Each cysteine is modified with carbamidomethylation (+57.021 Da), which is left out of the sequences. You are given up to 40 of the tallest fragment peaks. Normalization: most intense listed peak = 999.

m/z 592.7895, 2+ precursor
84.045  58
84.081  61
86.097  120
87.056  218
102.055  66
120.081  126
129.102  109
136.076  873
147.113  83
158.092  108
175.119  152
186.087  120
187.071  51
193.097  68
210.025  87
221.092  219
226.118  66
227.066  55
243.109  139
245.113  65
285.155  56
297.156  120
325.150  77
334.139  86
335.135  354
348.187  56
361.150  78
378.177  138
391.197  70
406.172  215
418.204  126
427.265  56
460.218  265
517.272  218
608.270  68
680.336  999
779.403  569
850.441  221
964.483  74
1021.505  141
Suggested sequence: YGNAVYVNER
How sure: near certain, 99%
PTMs: none
Calculated monoisotopic mass: 1183.5622 Da
Explained intensity: 75%
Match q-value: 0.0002
Order taken from the database: N8-E9
Annotation:
84.045  58 = immonium E-H2O
84.081  61 = ?
86.097  120 = ?
87.056  218 = immonium N
102.055  66 = immonium E
120.081  126 = ?
129.102  109 = ?
136.076  873 = immonium Y
147.113  83 = ?
158.092  108 = y1-NH3
175.119  152 = y1
186.087  120 = internal NA
187.071  51 = ?
193.097  68 = a2
210.025  87 = ?
221.092  219 = b2
226.118  66 = ?
227.066  55 = ?
243.109  139 = internal GNA
245.113  65 = ?
285.155  56 = internal NAV
297.156  120 = ?
325.150  77 = ?
334.139  86 = ?
335.135  354 = b3
348.187  56 = ?
361.150  78 = ?
378.177  138 = a4
391.197  70 = ?
406.172  215 = b4
418.204  126 = y3
427.265  56 = ?
460.218  265 = ?
517.272  218 = y4
608.270  68 = ?
680.336  999 = y5
779.403  569 = y6
850.441  221 = y7
964.483  74 = y8
1021.505  141 = y9

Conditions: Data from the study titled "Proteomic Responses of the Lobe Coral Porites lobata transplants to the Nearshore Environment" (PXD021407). The sample comes from Porites lobata. Sample details: material: coral fragment; extract: host S9 post-mitochondrial protein fraction, tryptic digest. Protease used: trypsin. Fragmentation by HCD; spectra measured on Q Exactive.